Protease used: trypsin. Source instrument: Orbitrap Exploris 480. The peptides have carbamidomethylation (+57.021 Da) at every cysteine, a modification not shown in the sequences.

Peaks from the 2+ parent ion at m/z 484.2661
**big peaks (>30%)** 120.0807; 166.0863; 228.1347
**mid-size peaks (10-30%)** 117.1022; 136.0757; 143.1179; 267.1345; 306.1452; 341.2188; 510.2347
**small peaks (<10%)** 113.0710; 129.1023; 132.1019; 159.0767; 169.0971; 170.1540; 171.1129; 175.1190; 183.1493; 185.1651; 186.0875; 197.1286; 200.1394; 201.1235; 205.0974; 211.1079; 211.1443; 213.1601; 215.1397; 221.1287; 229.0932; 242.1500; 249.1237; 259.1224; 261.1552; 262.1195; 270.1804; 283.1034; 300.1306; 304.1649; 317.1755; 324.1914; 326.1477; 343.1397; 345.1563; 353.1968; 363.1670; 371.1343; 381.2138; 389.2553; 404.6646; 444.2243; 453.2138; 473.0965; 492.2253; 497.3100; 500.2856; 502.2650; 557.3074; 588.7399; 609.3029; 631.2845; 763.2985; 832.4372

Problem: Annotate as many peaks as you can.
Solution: 166.0863 = y1; 267.1345 = y2; 228.1347 = b2; 341.2188 = b3; 497.3100 = b5; 249.1237 = y2-H2O; 306.1452 = y3-H2O; 453.2138 = y4-H2O; 510.2347 = y5-H2O; 609.3029 = y6-H2O; 211.1079 = b2-NH3; 324.1914 = b3-NH3; 200.1394 = a2; 159.0767 = internal GT; 185.1651 = internal LV-CO; 205.0974 = internal GF; 213.1601 = internal LV; 242.1500 = internal QL; 262.1195 = internal GFG; 270.1804 = internal LVG; 304.1649 = internal VGF; 363.1670 = internal GFGT; 120.0807 = Imm-F

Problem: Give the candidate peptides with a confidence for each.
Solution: VQLVGFGTF
How sure: 0.98

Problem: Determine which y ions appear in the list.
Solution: y1 and y2.

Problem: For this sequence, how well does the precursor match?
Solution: Referenced to the computed m/z of 484.2660, the error is +0.2 ppm.